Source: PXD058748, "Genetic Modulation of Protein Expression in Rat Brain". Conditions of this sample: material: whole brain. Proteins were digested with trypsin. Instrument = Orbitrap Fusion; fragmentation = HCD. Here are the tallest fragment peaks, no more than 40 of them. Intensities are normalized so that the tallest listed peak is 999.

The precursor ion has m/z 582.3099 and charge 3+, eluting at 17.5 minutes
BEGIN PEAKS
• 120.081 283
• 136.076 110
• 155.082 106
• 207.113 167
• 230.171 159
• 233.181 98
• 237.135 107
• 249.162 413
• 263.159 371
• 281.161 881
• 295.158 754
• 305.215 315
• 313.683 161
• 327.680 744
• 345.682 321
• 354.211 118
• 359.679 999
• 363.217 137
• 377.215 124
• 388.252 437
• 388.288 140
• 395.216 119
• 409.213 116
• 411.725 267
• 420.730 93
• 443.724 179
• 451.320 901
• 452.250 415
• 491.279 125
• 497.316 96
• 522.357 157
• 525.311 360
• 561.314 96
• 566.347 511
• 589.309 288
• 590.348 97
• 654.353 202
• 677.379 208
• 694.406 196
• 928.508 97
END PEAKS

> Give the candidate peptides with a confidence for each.
[+304.2071]-M[+15.9949]HEVSFQDK[+304.2071] (0.99)

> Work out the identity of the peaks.
120.081,immonium F
295.158,b2²⁺
305.215,whole tag
359.679,b3²⁺
409.213,b4²⁺
443.724,b5-H2O²⁺
451.320,y1
452.250,b1
525.311,b2-CH4SO
561.314,a2
566.347,y2
589.309,b2
654.353,b3-CH4SO
677.379,y3-NH3
694.406,y3
928.508,y5

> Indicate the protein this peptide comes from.
Kinesin heavy chain isoform 5C (Kif5c, P56536), residues 676 to 684.

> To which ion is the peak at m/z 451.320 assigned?
You are looking at y1 at m/z 451.320, which corresponds to the last residue (K), charge 1+.